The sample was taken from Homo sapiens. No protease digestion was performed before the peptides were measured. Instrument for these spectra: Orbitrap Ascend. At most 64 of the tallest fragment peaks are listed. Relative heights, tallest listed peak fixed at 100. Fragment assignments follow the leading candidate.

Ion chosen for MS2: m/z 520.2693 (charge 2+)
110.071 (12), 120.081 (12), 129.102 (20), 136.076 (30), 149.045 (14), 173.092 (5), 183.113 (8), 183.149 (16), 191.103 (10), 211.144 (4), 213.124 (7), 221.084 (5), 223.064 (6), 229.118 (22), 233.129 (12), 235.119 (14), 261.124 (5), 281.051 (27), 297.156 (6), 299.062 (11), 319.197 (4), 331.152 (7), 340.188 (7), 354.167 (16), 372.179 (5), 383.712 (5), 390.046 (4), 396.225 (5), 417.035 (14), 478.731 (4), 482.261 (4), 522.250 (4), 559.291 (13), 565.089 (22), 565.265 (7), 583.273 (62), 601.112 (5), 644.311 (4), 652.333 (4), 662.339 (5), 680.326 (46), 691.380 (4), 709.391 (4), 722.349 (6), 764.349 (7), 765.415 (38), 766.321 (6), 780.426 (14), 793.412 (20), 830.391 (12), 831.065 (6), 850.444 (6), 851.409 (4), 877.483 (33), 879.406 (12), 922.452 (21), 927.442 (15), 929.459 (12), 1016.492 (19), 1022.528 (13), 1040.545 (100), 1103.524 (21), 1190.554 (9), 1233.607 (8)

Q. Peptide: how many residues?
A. Residues: 9.

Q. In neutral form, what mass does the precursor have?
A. 1038.524 Da, where the mass equals 2 times (m/z − 1.00728).

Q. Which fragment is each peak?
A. 110.071 = immonium H, 229.118 = y2-18, 235.119 = b2, 340.188 = int PIE, 354.167 = b3-18, 372.179 = b3, 565.265 = b5-18, 583.273 = b5, 652.333 = a6, 680.326 = b6, 765.415 = a7, 793.412 = b7, 922.452 = b8

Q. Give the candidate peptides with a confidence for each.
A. HPHPNPIEV 0.99

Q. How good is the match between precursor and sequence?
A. theoretical_mz=520.2696; error=-0.6 ppm.

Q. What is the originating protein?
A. WD repeat and FYVE domain-containing protein 3 (WDFY3, Q8IZQ1), residues 3366 to 3374.